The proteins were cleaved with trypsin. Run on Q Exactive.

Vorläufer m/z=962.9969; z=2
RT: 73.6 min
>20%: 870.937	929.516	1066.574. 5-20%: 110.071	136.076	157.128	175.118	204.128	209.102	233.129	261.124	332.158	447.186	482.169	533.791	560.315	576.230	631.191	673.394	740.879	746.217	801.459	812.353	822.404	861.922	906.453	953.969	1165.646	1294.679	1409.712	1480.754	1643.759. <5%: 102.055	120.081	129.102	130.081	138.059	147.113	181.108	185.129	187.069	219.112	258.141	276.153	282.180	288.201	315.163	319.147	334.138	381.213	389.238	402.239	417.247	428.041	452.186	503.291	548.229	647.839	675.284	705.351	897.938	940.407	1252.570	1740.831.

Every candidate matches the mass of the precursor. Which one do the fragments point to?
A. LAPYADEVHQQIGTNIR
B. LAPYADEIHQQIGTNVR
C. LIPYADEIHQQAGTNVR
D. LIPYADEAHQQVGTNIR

LAPYADEVHQQIGTNIR, choice A.

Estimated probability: 0.99
Fragment annotation:
ion	m/z
imm(E)	102.055
imm(H)	110.071
imm(Y)	136.076
y1	175.118
b2	185.129
internal AD	187.069
internal PY-CO	233.129
internal PY	261.124
b3	282.180
y2	288.201
internal APY	332.158
y3	402.239
internal PYAD	447.186
y4	503.291
y9 2+	533.791
y5	560.315
internal PYADE	576.230
y11 2+	647.839
y6	673.394
y12 2+	705.351
y13 2+	740.879
y7	801.459
y14 2+	822.404
y15-H2O 2+	861.922
y15 2+	870.937
y16-NH3 2+	897.938
y16 2+	906.453
y8	929.516
y9	1066.574
y10	1165.646
y11	1294.679
y12	1409.712
y13	1480.754